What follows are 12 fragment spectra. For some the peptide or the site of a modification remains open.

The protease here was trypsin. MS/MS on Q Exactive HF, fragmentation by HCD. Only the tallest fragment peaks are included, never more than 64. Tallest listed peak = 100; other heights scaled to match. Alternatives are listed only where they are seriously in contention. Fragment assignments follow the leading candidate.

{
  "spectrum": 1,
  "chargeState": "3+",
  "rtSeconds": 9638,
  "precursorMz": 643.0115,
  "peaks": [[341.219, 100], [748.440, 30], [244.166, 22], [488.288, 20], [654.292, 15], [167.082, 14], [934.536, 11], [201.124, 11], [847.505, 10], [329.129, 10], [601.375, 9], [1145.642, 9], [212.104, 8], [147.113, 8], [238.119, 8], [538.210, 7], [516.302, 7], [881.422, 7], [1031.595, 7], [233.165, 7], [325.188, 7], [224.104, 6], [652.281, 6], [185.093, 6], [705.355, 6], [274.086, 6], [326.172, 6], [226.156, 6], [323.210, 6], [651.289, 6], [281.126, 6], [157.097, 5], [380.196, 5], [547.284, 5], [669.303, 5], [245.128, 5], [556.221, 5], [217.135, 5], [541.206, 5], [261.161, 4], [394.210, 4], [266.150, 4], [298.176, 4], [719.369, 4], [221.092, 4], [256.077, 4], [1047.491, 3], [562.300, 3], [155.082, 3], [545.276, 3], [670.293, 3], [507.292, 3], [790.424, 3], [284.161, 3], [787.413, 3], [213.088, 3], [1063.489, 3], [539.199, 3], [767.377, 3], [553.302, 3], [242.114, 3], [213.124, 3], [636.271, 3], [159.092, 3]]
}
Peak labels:
147.11,y1
155.08,GP internal
157.10,P[Oxidation]A-CO internal
185.09,P[Oxidation]A internal
212.10,PN internal
217.14,FP-CO internal
224.10,GPS-H2O internal
226.16,y2-H2O
233.17,FI-CO internal
242.11,GPS internal
244.17,y2
245.13,FP internal
256.08,b2-H2O
261.16,FI internal
266.15,PSV-H2O internal
274.09,b2
284.16,PSV internal
323.21,y3-H2O
325.19,PNL internal
341.22,y3
488.29,y4
507.29,y9-H2O²⁺
516.30,y9²⁺
538.21,b5-H2O
556.22,b5
601.38,y5
651.29,b6-H2O
652.28,b6-NH3
669.30,b6
748.44,y6
847.51,y7
934.54,y8
1031.60,y9
1063.49,b11-NH3
1145.64,y11
Peptide candidates: {"C[Carbamidomethyl]P[Oxidation]APNLLGGPSVFIFPPK": "tentative, 50%", "C[Carbamidomethyl]PAP[Oxidation]NLLGGPSVFIFPPK": "speculative, 25%"}
The peaks do not settle the modification site.

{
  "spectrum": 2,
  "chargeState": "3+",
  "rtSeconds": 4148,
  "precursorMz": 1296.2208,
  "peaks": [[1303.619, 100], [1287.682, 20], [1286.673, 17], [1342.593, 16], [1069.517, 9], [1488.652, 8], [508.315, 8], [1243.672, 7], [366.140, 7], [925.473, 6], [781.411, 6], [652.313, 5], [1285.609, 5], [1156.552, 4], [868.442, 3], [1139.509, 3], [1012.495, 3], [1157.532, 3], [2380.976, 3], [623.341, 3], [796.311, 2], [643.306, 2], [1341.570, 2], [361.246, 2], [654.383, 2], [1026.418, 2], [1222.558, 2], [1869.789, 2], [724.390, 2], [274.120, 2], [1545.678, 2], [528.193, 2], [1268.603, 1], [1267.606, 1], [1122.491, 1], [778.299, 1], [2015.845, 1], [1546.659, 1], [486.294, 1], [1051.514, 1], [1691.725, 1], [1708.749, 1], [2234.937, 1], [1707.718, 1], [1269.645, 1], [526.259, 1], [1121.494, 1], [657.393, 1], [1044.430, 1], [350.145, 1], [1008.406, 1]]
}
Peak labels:
526.26,y11²⁺
1051.51,y11
1121.49,y12-NH3
1122.49,y12-NH3 isotope
1157.53,y23-H2O²⁺
Peptide candidates: {"HGSGSGQ[Deamidated]SSSYGPYGSGSGWSSSRGPYESGSGHSSGLGHR as its M+1 isotope": "tentative, 45%", "HGSGSGQSSSYGPYGSGSGWSSSRGPYESGSGHSSGLGHR as its M+2 isotope": "speculative, 15%"}
Deamidation and a 13C precursor both add about 1 Da.

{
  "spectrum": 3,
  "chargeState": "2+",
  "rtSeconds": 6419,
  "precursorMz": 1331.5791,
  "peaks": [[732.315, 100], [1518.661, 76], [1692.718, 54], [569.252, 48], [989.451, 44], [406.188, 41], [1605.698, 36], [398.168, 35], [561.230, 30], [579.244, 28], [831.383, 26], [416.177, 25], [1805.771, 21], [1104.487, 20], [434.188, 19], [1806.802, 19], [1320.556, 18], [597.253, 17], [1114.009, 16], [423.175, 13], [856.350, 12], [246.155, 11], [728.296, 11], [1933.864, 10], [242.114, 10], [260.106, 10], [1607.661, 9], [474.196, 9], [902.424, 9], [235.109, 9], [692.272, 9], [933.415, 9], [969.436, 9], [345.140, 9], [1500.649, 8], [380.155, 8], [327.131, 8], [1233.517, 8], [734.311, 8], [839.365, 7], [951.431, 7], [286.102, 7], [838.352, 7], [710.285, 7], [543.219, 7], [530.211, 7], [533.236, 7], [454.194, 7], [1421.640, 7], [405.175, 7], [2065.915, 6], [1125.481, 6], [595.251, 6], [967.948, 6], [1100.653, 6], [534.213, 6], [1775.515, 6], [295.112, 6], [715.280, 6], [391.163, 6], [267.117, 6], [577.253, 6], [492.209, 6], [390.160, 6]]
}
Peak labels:
235.11,AY internal
246.16,y2
260.11,MQ internal
267.12,YM-CO internal
295.11,YM internal
345.14,b4-H2O
406.19,y3
416.18,b5-H2O
434.19,b5
530.21,PTSED internal
569.25,y4
579.24,b6-H2O
597.25,b6
710.29,b7-H2O
715.28,y5-NH3
728.30,b7
732.32,y5
831.38,y6
838.35,b8-H2O
856.35,b8
902.42,y7
951.43,b9-H2O
969.44,b9
989.45,y8
1104.49,y9
1125.48,b11-H2O
1233.52,y10
1320.56,y11
1500.65,y13-H2O
1518.66,y13
1605.70,y14
1692.72,y15
1933.86,y17
Peptide candidates: {"SSSTAYMQLSSPTSEDSAVYYC[Carbamidomethyl]AR as its M+1 isotope": "firm, 99%"}
Calculated mass: 2660.1370 Da

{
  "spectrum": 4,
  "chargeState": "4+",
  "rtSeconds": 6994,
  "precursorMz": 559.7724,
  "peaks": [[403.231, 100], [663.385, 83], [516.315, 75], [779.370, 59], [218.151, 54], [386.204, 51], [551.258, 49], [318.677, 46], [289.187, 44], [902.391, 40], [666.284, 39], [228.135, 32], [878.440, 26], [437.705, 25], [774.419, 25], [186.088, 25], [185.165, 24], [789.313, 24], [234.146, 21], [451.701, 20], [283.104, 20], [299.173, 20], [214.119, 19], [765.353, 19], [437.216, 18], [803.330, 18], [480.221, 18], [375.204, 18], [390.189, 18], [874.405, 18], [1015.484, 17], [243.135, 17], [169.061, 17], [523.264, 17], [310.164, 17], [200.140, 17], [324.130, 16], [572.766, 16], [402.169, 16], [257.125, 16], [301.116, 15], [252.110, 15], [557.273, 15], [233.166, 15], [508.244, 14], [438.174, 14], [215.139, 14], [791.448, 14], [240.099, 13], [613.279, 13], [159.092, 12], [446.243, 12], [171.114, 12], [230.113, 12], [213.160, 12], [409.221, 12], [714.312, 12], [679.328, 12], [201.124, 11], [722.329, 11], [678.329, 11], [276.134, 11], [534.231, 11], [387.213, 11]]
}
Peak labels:
171.11,b2
200.14,y2-H2O
201.12,y2-NH3
218.15,y2
276.13,b5²⁺
409.22,a4
437.22,b4
523.26,a5
534.23,b5-NH3
551.26,b5
722.33,b13²⁺
Peptide candidates: {"LGEHNINVLEGNEQFVNSAK + an aluminium ion in place of three protons (+23.958 Da) (site open)": "speculative, 30%"}

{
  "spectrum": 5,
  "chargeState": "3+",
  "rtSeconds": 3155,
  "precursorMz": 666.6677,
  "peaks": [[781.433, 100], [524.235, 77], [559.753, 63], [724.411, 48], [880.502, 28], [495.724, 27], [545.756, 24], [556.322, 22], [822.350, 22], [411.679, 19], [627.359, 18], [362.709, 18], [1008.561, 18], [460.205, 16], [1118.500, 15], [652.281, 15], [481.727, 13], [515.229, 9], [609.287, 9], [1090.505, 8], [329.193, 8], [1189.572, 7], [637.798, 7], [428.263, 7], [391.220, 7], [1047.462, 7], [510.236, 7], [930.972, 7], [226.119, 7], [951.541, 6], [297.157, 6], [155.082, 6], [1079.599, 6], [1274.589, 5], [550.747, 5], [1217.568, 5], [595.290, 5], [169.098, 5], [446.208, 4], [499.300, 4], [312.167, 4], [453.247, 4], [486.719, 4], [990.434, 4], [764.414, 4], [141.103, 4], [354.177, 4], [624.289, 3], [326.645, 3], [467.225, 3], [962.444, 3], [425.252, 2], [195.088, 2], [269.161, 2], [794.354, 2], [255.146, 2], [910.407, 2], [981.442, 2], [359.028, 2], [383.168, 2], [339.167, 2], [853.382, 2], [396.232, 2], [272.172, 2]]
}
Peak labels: no assignments
Peptide candidates: not identified

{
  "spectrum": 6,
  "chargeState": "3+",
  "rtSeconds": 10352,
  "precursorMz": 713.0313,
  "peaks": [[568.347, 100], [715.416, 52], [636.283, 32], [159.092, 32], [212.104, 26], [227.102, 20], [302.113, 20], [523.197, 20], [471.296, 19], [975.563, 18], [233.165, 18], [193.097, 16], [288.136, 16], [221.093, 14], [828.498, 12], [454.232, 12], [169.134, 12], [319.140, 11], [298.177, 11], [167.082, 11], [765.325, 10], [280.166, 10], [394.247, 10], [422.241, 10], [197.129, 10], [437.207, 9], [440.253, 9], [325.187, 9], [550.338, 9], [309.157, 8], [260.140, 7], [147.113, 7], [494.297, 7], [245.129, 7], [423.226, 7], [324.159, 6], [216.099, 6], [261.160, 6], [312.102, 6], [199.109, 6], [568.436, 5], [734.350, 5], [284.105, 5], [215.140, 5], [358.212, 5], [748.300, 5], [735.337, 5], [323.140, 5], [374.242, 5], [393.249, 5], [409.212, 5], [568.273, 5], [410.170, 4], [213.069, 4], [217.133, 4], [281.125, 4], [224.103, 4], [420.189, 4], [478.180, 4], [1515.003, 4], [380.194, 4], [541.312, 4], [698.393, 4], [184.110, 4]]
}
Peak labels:
147.11,y1
184.11,PN-CO internal
212.10,PN internal
213.07,a2
217.13,FP-CO internal
233.17,FI-CO internal
245.13,FP internal
261.16,FI internal
284.11,a3
309.16,PPN internal
312.10,b3
325.19,PNL internal
358.21,y6²⁺
374.24,y3
380.19,PAPN internal
422.24,PPNI internal
454.23,PNLE internal
471.30,y4
523.20,b5
568.27,PNLEGG internal
568.35,y5
636.28,b6
698.39,y6-NH3
715.42,y6
748.30,b7-NH3
765.33,b7
828.50,y7
975.56,y8
Peptide candidates: {"C[Pyro-carbamidomethyl]PAPNLEGGPSVFIFPPNIK": "fair, 70%"}

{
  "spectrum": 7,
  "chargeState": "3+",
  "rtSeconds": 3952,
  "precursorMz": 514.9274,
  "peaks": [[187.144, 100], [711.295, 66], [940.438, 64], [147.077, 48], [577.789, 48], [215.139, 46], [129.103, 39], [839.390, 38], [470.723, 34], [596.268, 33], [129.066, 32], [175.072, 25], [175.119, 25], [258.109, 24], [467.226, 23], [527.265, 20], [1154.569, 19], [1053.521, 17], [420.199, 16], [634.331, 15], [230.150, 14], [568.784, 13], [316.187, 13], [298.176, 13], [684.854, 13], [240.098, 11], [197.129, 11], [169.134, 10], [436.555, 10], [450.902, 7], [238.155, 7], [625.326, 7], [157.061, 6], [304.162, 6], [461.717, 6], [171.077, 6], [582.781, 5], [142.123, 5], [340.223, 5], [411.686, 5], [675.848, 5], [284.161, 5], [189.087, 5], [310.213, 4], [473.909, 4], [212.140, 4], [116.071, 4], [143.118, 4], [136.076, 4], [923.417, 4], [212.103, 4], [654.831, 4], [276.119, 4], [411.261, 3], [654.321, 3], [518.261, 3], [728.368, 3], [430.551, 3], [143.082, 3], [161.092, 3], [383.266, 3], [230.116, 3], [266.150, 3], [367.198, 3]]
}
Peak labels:
136.08,immonium Y
147.08,a2
157.06,b2-H2O
161.09,ST-CO internal
171.08,ST-H2O internal
175.07,b2
175.12,y1
187.14,TL-CO internal
189.09,ST internal
197.13,TL-H2O internal
212.14,TK-H2O internal
215.14,TL internal
230.15,TK internal
258.11,b3-H2O
276.12,b3
298.18,TLT-H2O internal
304.16,y2
316.19,TLT internal
411.69,y6-NH3²⁺
420.20,y6²⁺
461.72,y7-H2O²⁺
467.23,y3
470.72,y7²⁺
518.26,y8-H2O²⁺
527.27,y8²⁺
568.78,y9-H2O²⁺
577.79,y9²⁺
596.27,y4
625.33,y10-H2O²⁺
634.33,y10²⁺
675.85,y11-H2O²⁺
684.85,y11²⁺
711.30,y5
728.37,y12²⁺
839.39,y6
923.42,y7-NH3
940.44,y7
1053.52,y8
1154.57,y9
Peptide candidates: {"SSTLTLTKDEYER": "firm, 99%"}
Calculated mass: 1541.7573 Da | Mass error: +2.0 ppm

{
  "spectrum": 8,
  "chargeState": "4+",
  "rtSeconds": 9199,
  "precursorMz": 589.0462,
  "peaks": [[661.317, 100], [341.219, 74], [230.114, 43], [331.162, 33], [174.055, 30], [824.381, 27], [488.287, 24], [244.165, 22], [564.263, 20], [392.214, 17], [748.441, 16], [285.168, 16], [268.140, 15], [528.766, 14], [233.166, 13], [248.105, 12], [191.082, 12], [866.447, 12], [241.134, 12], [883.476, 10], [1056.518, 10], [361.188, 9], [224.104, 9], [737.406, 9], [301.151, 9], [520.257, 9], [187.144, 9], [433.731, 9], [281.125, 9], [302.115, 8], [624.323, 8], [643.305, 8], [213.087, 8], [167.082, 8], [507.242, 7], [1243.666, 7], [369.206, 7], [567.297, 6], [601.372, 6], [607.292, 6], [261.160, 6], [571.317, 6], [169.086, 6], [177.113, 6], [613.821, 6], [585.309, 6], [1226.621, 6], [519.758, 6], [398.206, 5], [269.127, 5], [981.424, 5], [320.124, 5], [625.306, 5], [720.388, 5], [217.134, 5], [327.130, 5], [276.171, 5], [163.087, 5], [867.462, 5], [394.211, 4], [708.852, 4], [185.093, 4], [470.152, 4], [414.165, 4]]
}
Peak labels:
268.14,b2-NH3
285.17,b2
369.21,b7²⁺
433.73,b8²⁺
567.30,b5
607.29,b6-NH3
624.32,b6
720.39,b7-NH3
737.41,b7
866.45,b8
Peptide candidates: {"QRPGQGLEWIGYIN[Deamidated]PSSGYTK as its M+1 isotope": "speculative, 35%"}

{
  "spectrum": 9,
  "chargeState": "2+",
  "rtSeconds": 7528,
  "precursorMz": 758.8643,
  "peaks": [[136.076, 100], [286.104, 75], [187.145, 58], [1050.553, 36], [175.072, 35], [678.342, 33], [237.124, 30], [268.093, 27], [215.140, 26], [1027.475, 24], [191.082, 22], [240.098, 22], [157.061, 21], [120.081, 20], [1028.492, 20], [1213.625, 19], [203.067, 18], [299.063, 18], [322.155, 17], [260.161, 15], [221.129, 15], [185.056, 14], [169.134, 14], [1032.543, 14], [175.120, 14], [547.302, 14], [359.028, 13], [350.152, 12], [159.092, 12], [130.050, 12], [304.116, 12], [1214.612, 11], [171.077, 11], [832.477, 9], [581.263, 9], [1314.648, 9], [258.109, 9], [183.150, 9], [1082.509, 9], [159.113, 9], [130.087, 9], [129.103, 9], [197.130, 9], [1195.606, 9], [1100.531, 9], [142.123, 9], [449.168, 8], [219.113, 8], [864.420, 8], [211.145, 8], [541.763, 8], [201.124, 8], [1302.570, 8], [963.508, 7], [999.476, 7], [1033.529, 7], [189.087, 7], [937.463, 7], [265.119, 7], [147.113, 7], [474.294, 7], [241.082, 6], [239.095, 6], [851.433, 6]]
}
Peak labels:
129.10,y1-H2O
130.09,y1-NH3
136.08,immonium Y
147.11,y1
175.07,a2
185.06,b2-H2O
203.07,b2
240.10,S[Dehydrated]ST-H2O internal
258.11,S[Dehydrated]ST internal
286.10,b3-H2O
304.12,b3
449.17,b4-H2O
832.48,y8
963.51,y9
1032.54,y10-H2O
1033.53,y10-NH3
1050.55,y10
1195.61,y11-H2O
1213.63,y11
1314.65,y12
Peptide candidates: {"DSTYSMS[Dehydrated]STLTLTK": "speculative, 10%", "DSTYSMSS[Dehydrated]TLTLTK": "speculative, 10%", "DSTYSMSST[Dehydrated]LTLTK": "speculative, 5%", "DSTYSMSSTLT[Dehydrated]LTK": "speculative, 5%"}
The peaks do not settle the modification site.

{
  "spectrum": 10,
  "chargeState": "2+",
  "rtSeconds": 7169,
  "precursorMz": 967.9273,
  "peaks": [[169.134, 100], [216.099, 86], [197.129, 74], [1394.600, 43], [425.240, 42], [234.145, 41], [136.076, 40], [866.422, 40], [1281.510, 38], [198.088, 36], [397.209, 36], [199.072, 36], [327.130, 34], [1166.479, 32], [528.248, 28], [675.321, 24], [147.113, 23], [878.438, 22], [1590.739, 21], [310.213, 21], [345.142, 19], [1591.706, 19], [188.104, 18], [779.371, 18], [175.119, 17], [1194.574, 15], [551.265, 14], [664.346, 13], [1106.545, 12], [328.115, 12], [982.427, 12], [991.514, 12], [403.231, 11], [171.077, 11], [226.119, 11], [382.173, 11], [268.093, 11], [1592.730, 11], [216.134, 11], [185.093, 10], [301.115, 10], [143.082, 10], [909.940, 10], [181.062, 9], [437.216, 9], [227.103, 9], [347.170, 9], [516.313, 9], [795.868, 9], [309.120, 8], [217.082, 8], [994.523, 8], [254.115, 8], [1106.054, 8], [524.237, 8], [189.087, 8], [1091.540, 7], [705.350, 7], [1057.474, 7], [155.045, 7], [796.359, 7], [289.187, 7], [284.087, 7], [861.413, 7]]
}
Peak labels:
136.08,immonium Y
147.11,y1
155.05,D[Dehydrated]G internal
169.13,PV-CO internal
188.10,a2
197.13,PV internal
198.09,b2-H2O
199.07,b2-NH3
216.10,b2
216.13,y2-H2O
227.10,EP internal
234.15,y2
310.21,PVL internal
327.13,b3-H2O
328.12,b3-NH3
345.14,b3
397.21,y3
425.24,PVLD internal
524.24,b5-NH3
528.25,y4
675.32,y5
795.87,y14²⁺
982.43,y8
1166.48,y10
1281.51,y11
1394.60,y12
1590.74,y14
Peptide candidates: {"NTEPVLDSD[Dehydrated]GSYFMYSK": "tentative, 45%", "NTEPVLDS[Dehydrated]DGSYFMYSK": "speculative, 35%", "NTEPVLDSDGS[Dehydrated]YFMYSK": "speculative, 5%"}
The peaks do not settle the modification site.

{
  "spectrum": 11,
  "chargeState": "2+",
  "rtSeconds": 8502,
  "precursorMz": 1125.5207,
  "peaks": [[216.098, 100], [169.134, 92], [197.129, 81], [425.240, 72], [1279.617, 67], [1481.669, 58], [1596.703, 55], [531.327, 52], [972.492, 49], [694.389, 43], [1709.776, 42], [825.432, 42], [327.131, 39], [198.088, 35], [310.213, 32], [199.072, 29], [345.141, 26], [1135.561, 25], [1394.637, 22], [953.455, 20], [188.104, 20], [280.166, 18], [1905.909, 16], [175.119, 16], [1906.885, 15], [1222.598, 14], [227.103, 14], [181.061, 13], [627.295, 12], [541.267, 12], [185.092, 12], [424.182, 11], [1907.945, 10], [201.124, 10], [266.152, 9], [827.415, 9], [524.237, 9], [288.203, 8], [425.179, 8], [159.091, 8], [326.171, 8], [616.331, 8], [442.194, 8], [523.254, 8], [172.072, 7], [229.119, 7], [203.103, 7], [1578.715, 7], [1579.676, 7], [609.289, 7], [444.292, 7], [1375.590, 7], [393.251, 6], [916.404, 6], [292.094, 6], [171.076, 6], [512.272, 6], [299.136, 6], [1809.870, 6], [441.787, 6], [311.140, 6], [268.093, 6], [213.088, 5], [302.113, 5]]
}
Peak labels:
169.13,PV-CO internal
175.12,y1
188.10,a2
197.13,PV internal
198.09,b2-H2O
199.07,b2-NH3
201.12,LD-CO internal
216.10,b2
227.10,EP internal
229.12,LD internal
288.20,y2
310.21,PVL internal
311.14,YF internal
326.17,EPV internal
327.13,b3-H2O
345.14,b3
424.18,b4-H2O
425.24,PVLD internal
442.19,b4
444.29,y3
512.27,PVLDS internal
523.25,b5-H2O
524.24,b5-NH3
531.33,y4
541.27,b5
627.30,PVLDSD internal
694.39,y5
825.43,y6
953.46,y16²⁺
972.49,y7
1135.56,y8
1222.60,y9
1279.62,y10
1394.64,y11
1481.67,y12
1579.68,y13-NH3
1596.70,y13
1709.78,y14
1905.91,y16
Peptide candidates: {"NTEPVLDSDGSYFMYSK[Formyl]LR": "good, 90%"}
Calculated mass: 2249.0310 Da | Mass error: -1.9 ppm

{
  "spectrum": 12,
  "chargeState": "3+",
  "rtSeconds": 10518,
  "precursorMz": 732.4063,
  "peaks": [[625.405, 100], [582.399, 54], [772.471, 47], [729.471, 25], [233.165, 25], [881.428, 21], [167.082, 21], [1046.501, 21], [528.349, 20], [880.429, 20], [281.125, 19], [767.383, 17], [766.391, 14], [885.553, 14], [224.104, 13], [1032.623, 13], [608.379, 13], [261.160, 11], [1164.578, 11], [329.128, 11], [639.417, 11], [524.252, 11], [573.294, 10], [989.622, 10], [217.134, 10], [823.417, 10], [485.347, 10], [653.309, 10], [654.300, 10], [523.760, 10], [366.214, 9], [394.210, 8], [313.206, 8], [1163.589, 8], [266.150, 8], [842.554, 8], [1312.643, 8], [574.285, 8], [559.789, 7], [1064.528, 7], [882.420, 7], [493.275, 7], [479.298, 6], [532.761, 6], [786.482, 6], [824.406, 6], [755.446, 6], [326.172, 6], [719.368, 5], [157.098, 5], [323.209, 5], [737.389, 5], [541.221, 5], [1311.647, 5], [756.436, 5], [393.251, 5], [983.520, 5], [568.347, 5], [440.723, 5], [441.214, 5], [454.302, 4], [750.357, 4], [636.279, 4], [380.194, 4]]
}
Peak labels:
233.17,FI-CO internal
261.16,FI internal
266.15,PAP internal
313.21,y5²⁺
329.13,b3
366.21,PPK[Carbamyl] internal
380.19,PAPN internal
479.30,PPK[Carbamyl]I internal
493.28,PAPNL internal
528.35,y4
608.38,y5-NH3
625.41,y5
636.28,b6-NH3
653.31,b6
755.45,y6-NH3
766.39,b7
772.47,y6
823.42,b8
880.43,b9
881.43,b9 isotope
885.55,y7
1032.62,y8
1046.50,b11-H2O
1064.53,b11
1163.59,b12
Peptide candidates: {"C[Carbamidomethyl]PAPNLLGGPSVFIFPPK[Carbamyl]IK": "good, 85%"}
Calculated mass: 2194.1973 Da | Mass error: -0.1 ppm